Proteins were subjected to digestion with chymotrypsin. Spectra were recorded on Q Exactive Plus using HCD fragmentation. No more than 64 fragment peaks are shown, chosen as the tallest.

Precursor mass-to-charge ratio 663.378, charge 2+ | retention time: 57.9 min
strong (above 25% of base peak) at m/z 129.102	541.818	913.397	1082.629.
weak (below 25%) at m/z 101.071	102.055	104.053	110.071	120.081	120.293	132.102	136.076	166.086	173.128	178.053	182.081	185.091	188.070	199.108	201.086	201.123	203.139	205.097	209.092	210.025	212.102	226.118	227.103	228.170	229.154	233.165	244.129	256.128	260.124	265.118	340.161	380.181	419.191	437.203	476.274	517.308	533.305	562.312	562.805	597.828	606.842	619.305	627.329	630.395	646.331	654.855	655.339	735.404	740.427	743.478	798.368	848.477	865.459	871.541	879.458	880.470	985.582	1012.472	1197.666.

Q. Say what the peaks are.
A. y1 = 132.102, y2 = 203.139, y5 = 517.308, y6 = 630.395, y7 = 743.478, y8 = 871.541, y9 = 985.582, y10 = 1082.629, y10^2 = 541.818, y11 = 1197.666, b2 = 244.129, b10^2 = 562.312, b11^2 = 597.828, y10-17^2 = 533.305, b2-18 = 226.118, b2-17 = 227.103, int(PNQ) = 340.161, imm(Q) = 101.071

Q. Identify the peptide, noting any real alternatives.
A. KDPNQLIRASAL
Chance of being right: 99%

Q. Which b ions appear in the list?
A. b2, b10 and b11.

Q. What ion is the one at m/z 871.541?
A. The ion observed at m/z 871.541 is y8. It represents the last 8 residues (QLIRASAL), charge 1+.

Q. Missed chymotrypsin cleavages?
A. missed=1; after L6.